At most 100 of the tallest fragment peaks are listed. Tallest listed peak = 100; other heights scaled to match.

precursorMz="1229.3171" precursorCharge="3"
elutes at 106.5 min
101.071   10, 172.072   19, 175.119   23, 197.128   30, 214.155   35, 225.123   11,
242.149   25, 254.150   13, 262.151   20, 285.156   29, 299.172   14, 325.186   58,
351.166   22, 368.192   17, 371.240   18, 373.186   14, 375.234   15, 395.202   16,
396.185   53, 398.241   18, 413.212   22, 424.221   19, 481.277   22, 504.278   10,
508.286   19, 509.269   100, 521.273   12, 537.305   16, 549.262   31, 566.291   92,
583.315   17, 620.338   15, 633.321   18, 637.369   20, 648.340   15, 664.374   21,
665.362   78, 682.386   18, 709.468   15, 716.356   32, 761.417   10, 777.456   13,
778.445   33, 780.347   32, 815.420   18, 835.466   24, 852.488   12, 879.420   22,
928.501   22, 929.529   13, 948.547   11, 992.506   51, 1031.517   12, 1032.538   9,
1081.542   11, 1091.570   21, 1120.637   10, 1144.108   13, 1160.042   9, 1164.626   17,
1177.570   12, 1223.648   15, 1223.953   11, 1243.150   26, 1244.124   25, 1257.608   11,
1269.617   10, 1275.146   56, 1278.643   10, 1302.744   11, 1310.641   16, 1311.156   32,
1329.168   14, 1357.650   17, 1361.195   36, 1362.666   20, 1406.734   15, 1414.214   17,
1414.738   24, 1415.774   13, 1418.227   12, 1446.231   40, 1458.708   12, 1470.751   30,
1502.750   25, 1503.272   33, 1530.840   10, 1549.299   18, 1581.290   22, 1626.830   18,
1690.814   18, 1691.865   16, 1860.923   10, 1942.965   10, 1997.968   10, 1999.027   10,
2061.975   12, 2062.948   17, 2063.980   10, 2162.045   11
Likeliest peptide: QLGNLGVLGITAPVQYGGSGLGYLEHVLVM(+15.99)EEISR
Confidence: confident
Monoisotopic mass: 3684.9185 Da; Precursor mass error: +3.0 ppm; Share of listed intensity explained: 63%; Cleavages seen: 23 of 34; Source protein: Isovaleryl-CoA dehydrogenase, mitochondrial (IVD, P26440); Taxon: Homo sapiens; Neutral mass: 3684.929 Da; Residues the ladder does not order: Q1-L2, L5-G6, P13-Y16, G17-S19, G20-L21, G22-Y23, L24-H26
Fragment ions:
ion	m/z
a1	101.071
int. GN	172.072
y1	175.119
int. PV	197.128
a2	214.155
b2-NH3	225.123
b2	242.149
y2	262.151
int. LGN	285.156
b3	299.172
int. PVQ	325.186
y3	375.234
b4-H2O	395.202
b4-NH3	396.185
int. LGNL	398.241
b4	413.212
y4	504.278
b5-H2O	508.286
b5-NH3	509.269
b6-NH3	566.291
b6	583.315
y5	633.321
b7-H2O	664.374
b7-NH3	665.362
b7	682.386
y6-CH4SO	716.356
b8-H2O	777.456
b8-NH3	778.445
y6	780.347
y7-CH4SO	815.420
b9-NH3	835.466
b9	852.488
y7	879.420
y8-CH4SO	928.501
b10-NH3	948.547
y8	992.506
y19²⁺	1031.517
y9	1091.570
b12-NH3	1120.637
y10-CH4SO	1164.626
precursor-NH3³⁺	1223.648
y23²⁺	1275.146
y24²⁺	1310.641
y25²⁺	1361.195
y27²⁺	1446.231
y12	1470.751
y28²⁺	1502.750
y14	1690.814
y16	1860.923

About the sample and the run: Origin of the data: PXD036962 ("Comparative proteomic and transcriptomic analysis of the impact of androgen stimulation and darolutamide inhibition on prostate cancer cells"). The biological source of the sample is Homo sapiens. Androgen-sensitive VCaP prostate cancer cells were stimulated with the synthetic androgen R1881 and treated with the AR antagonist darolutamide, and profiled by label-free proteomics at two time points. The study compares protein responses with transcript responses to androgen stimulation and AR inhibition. The sample: strain: VCaP; material: prostate cancer cell line. Proteolytic enzyme: trypsin. Spectra were acquired by HCD fragmentation; the instrument was Q Exactive Plus.